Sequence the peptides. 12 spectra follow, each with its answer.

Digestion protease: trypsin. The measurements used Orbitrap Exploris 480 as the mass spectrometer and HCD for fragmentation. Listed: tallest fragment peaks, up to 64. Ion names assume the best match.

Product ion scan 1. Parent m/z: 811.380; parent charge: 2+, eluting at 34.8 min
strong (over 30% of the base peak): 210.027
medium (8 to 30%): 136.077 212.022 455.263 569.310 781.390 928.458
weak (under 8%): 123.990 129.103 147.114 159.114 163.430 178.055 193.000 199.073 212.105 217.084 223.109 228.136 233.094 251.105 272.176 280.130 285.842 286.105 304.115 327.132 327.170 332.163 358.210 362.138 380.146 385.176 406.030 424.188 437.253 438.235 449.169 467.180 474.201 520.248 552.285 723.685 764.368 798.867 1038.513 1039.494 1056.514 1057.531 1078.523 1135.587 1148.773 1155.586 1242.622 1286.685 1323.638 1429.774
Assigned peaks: 129.103 y1-H2O+, 136.077 imm Y, 147.114 y1+, 223.109 a2+, 233.094 b2-H2O+, 251.105 b2+, 286.105 int SES-H2O, 304.115 int SES, 327.132 int PDN, 358.210 y3+, 362.138 b3-H2O+, 380.146 b3+, 424.188 int PDNP, 437.253 y4-H2O+, 438.235 y4-NH3+, 449.169 b4-H2O+, 455.263 y4+, 467.180 b4+, 474.201 int FPDN, 520.248 y9-NH3++, 552.285 y5-NH3+, 569.310 y5+, 764.368 y7-NH3+, 781.390 y7+, 928.458 y8+, 1038.513 y9-H2O+, 1039.494 y9-NH3+, 1056.514 y9+, 1155.586 y10+, 1242.622 y11+
Putative peptide: YSESVQFPDNPPNK
Confidence in the match: 99%
Molecular formula: C72H104N18O25 | Monoisotopic mass: 1620.7420 Da

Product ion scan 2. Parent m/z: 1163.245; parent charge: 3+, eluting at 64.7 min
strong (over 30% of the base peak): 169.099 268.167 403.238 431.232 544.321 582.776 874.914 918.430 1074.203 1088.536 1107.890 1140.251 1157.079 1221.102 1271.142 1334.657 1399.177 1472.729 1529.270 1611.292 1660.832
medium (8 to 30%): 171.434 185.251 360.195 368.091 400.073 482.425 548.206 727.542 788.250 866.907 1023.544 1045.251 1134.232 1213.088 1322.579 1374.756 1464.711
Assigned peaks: 169.099 b2+, 268.167 b3+, 360.195 int PVY, 403.238 a4+, 431.232 b4+, 544.321 b5+, 582.776 y11++, 874.914 y16++, 918.430 y17++, 1074.203 y28+++, 1088.536 y20++, 1157.079 y21++, 1221.102 y22++, 1334.657 y24++, 1399.177 y25++, 1472.729 y26++, 1529.270 y27++
Putative peptide: APVYLFEQVQHNLLSPPFGWASGSQDSNSRR
Confidence in the match: 90%
Molecular formula: C156H231N45O47 | Monoisotopic mass: 3486.7069 Da

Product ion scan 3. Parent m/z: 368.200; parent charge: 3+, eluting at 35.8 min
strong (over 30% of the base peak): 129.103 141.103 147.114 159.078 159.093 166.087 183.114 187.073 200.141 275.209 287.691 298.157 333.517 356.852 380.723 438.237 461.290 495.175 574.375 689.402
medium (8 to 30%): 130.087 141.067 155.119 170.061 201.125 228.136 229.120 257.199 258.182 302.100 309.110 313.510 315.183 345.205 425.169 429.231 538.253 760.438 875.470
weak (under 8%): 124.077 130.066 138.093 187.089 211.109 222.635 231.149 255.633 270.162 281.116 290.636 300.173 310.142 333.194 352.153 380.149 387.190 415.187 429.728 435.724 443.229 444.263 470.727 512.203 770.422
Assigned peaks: 129.103 y1-H2O+, 130.087 y1-NH3+, 147.114 y1+, 159.078 int DA-CO, 159.093 imm W, 187.073 int DA, 200.141 a2+, 201.125 int LD-CO, 211.109 b2-NH3+, 222.635 y3-NH3++, 228.136 b2+, 229.120 int LD, 231.149 y3++, 257.199 y2-H2O+, 258.182 y2-NH3+, 275.209 y2+, 287.691 y4++, 300.173 int IW, 302.100 int DAD, 315.183 int WK, 345.205 y5++, 380.723 y6++, 415.187 int LDAD, 429.231 y7-H2O++, 429.728 y7-NH3++, 438.237 y7++, 444.263 y3-NH3+, 461.290 y3+, 512.203 b5-NH3+, 574.375 y4+, 689.402 y5+, 760.438 y6+, 875.470 y7+
Putative peptide: NLDADIWKK
Confidence in the match: 99%
Molecular formula: C50H79N13O15 | Monoisotopic mass: 1101.5819 Da

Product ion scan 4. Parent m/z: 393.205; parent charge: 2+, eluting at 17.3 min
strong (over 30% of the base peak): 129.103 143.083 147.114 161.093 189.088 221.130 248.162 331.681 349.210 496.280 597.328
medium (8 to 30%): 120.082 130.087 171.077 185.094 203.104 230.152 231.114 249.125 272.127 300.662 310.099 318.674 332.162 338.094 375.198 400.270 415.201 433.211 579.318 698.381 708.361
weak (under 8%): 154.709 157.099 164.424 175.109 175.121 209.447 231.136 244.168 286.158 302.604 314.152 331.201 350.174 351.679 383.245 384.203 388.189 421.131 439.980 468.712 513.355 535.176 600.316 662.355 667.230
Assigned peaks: 120.082 imm F, 129.103 y1-H2O+, 130.087 y1-NH3+, 147.114 y1+, 161.093 a2+, 171.077 b2-H2O+, 175.109 int TT-CO, 185.094 int TT-H2O, 189.088 b2+, 203.104 int TT, 221.130 int TF-CO, 230.152 y2-H2O+, 231.114 int TF-H2O, 231.136 y2-NH3+, 248.162 y2+, 249.125 int TF, 272.127 b3-H2O+, 331.201 y3-H2O+, 332.162 int TTF-H2O, 349.210 y3+, 350.174 int TTF, 384.203 prec-H2O++, 496.280 y4+, 579.318 y5-H2O+, 597.328 y5+, 698.381 y6+
Putative peptide: STTFTTK
Confidence in the match: 99%
Molecular formula: C34H56N8O13 | Monoisotopic mass: 784.3967 Da

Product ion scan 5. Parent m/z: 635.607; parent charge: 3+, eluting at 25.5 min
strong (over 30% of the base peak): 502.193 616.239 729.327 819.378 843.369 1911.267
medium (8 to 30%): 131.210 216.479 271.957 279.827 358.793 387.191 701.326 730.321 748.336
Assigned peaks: 387.191 y3-H2O+, 502.193 b4+, 616.239 b5+, 701.326 a6+, 729.327 b6+, 730.321 y6-H2O+, 748.336 y6+, 819.378 y7+, 843.369 b7+
Putative peptide: RDDDNLNENADDIEEK
Confidence in the match: 90%
Molecular formula: C74H117N23O36 | Monoisotopic mass: 1903.8032 Da

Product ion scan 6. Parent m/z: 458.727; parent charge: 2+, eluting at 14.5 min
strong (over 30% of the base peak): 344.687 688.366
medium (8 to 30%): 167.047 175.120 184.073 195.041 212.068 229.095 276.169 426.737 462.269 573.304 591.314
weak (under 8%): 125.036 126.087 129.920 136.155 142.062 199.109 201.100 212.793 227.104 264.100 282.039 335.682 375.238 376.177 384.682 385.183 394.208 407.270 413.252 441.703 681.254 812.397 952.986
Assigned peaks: 175.120 y1+, 199.109 int PE-CO, 201.100 a2+, 212.068 b2-NH3+, 227.104 int PE, 229.095 b2+, 276.169 y2+, 335.682 y6-H2O++, 344.687 y6++, 375.238 y3+, 462.269 y4+, 573.304 y5-H2O+, 591.314 y5+, 688.366 y6+
Putative peptide: NNPESVTR
Confidence in the match: 99%
Molecular formula: C36H61N13O15 | Monoisotopic mass: 915.4410 Da

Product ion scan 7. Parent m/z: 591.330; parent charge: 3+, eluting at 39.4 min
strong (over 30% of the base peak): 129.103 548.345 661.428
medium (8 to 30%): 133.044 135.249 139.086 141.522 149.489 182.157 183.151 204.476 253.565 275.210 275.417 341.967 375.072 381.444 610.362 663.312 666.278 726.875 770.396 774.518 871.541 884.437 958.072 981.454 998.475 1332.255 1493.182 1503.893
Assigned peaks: 129.103 y1-H2O+, 133.044 imm C(cam), 183.151 a2+, 275.210 y2+, 548.345 y5+, 610.362 b6+, 661.428 y6+, 770.396 b7+, 774.518 y7+, 871.541 y8-NH3+, 884.437 b8+, 981.454 b9-NH3+, 998.475 b9+
Putative peptide: IPIQSAC(cam)NNIISSVKK
Confidence in the match: 90%
Molecular formula: C76H134N22O24S | Monoisotopic mass: 1770.9662 Da

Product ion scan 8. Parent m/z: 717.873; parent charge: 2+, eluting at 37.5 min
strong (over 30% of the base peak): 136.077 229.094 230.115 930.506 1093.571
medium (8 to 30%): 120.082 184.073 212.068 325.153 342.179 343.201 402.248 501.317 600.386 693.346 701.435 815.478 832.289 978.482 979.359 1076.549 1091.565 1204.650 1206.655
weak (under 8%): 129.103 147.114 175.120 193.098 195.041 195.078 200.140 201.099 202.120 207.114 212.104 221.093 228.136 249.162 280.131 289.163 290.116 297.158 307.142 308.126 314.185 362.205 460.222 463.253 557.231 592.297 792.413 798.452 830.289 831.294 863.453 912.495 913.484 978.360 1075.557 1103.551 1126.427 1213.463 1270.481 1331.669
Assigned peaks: 136.077 imm Y, 175.120 y1+, 200.140 int NI-CO, 201.099 a2+, 212.068 b2-NH3+, 228.136 int NI, 229.094 b2+, 289.163 y2+, 314.185 a3+, 325.153 b3-NH3+, 342.179 b3+, 402.248 y3+, 501.317 y4+, 600.386 y5+, 701.435 y6+, 798.452 y7-NH3+, 815.478 y7+, 912.495 y8-H2O+, 913.484 y8-NH3+, 930.506 y8+, 1075.557 y9-H2O+, 1076.549 y9-NH3+, 1093.571 y9+, 1206.655 y10+
Putative peptide: NNIYDNTVVLNR
Confidence in the match: 99%
Molecular formula: C61H99N19O21 | Monoisotopic mass: 1433.7263 Da

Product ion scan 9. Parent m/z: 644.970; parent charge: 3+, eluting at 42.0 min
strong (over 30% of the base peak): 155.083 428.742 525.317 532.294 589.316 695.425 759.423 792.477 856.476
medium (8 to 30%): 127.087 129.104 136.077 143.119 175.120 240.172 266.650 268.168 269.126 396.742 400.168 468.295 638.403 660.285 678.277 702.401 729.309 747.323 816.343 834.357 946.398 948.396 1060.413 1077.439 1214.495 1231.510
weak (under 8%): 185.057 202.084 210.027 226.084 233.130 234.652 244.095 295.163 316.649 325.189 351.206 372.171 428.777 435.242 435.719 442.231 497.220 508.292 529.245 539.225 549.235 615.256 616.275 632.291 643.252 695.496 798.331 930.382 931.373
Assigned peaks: 127.087 int PG-CO, 136.077 imm Y, 155.083 int PG, 175.120 y1+, 202.084 int SN, 226.084 int NE-H2O, 234.652 y4-CH4SO++, 244.095 int NE, 266.650 y4++, 268.168 int PGI, 269.126 int PGN, 295.163 y5++, 325.189 int PGIG, 372.171 a4+, 396.742 y8-CH4SO++, 400.168 b4+, 428.742 y8++, 435.242 y3+, 468.295 y4-CH4SO+, 497.220 b5+, 525.317 y5-CH4SO+, 529.245 int PGNPY, 532.294 y4+, 549.235 int PYSSN, 589.316 y5+, 616.275 int PGNPYS, 632.291 a6+, 638.403 y6-CH4SO+, 643.252 b6-NH3+, 660.285 b6+, 678.277 int PYSSNE, 695.425 y7-CH4SO+, 702.401 y6+, 729.309 b7-H2O+, 747.323 b7+, 759.423 y7+, 792.477 y8-CH4SO+, 816.343 b8-H2O+, 834.357 b8+, 856.476 y8+, 930.382 b9-H2O+, 931.373 b9-NH3+, 948.396 b9+, 1060.413 b10-NH3+, 1077.439 b10+, 1214.495 b12-NH3+, 1231.510 b12+
Putative peptide: MPGNPYSSNEPGIGPLM(ox)R
Confidence in the match: 95%
Lower-ranked matches: PMGNPYSSNEPGIGPLM(ox)R (5%)
Molecular formula: C82H129N23O27S2 | Monoisotopic mass: 1931.8870 Da

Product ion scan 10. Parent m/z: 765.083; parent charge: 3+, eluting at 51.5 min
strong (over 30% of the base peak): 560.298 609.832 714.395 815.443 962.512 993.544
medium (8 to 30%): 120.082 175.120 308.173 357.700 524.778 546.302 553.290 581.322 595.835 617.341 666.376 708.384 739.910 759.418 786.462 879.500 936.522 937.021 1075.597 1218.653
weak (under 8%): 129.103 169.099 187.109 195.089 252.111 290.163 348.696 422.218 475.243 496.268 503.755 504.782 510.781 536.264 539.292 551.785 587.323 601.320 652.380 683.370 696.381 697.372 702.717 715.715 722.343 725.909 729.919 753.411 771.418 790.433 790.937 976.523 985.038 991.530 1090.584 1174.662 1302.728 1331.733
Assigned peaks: 120.082 imm F, 169.099 int PA, 175.120 y1+, 195.089 int GH, 252.111 int HN, 290.163 b3-H2O+, 308.173 b3+, 348.696 y7-H2O++, 357.700 y7++, 422.218 b4+, 496.268 b8++, 536.264 b5+, 546.302 y5+, 551.785 b9-NH3++, 560.298 b9++, 601.320 b10-NH3++, 609.832 b10++, 617.341 y6+, 666.376 b11++, 696.381 y7-H2O+, 697.372 y7-NH3+, 708.384 y18+++, 714.395 y7+, 722.343 b6+, 729.919 y13++, 739.910 b12++, 759.418 prec-NH3+++, 786.462 y14++, 790.433 b13++, 790.937 b13++ isotope, 815.443 y8+, 879.500 y15++, 936.522 y16++, 937.021 y16++ isotope, 962.512 y9+, 985.038 y17-NH3++, 991.530 b8+, 993.544 y17++, 1075.597 y10+, 1090.584 y19++, 1174.662 y11+, 1218.653 b10+, 1302.728 y12+, 1331.733 b11+
Putative peptide: LGHNNWLRQVLFTPATQAAR
Confidence in the match: 99%
Molecular formula: C103H161N33O27 | Monoisotopic mass: 2292.2240 Da

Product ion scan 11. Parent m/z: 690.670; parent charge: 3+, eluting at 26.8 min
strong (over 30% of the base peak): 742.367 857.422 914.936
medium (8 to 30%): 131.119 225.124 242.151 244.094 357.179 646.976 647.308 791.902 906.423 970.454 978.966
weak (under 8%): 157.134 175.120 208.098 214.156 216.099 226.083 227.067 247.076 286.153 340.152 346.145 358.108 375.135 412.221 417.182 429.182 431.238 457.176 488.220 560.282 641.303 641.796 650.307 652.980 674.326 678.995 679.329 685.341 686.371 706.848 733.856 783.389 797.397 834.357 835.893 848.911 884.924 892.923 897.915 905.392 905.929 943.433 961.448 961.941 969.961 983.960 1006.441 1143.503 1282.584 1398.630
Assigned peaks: 175.120 y1+, 214.156 a2+, 216.099 int QD-CO, 225.124 b2-NH3+, 242.151 b2+, 244.094 int QD, 247.076 int DM, 286.153 y2-NH3+, 340.152 b3-NH3+, 346.145 int DMV, 357.179 b3+, 375.135 int QDM, 417.182 int DMVA, 431.238 y3+, 488.220 b4+, 560.282 y4+, 641.303 b6-NH3+, 641.796 y10-NH3++, 650.307 y10++, 652.980 y16+++, 674.326 y5+, 706.848 y11++, 733.856 y12-NH3++, 742.367 y12++, 783.389 y13-NH3++, 791.902 y13++, 834.357 y6+, 848.911 y14-NH3++, 857.422 y14++, 905.392 y7+, 905.929 y15-H2O++, 906.423 y15-NH3++, 914.936 y15++, 969.961 y16-H2O++, 970.454 y16-NH3++, 978.966 y16++, 1006.441 y8+, 1143.503 y9+, 1282.584 y10-NH3+
Putative peptide: IQDMVAIRHTAC(cam)NEQQR
Confidence in the match: 99%
Molecular formula: C83H140N30O28S2 | Monoisotopic mass: 2068.9895 Da

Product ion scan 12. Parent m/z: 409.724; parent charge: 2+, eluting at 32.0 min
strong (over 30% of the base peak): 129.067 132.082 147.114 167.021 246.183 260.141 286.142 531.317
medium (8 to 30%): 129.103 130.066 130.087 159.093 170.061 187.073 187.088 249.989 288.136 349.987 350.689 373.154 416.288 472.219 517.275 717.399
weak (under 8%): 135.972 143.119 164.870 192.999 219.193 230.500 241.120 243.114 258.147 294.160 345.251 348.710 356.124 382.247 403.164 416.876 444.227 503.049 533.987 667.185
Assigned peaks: 129.103 y1-H2O+, 130.087 y1-NH3+, 147.114 y1+, 159.093 imm W, 187.073 int DA, 246.183 y2+, 260.141 a2+, 286.142 int DAV, 288.136 b2+, 345.251 y3+, 350.689 y6-NH3++, 373.154 int WDA, 403.164 b3+, 416.288 y4+, 472.219 int WDAV, 531.317 y5+, 717.399 y6+
Putative peptide: TWDAVVK
Confidence in the match: 99%
Molecular formula: C38H59N9O11 | Monoisotopic mass: 817.4334 Da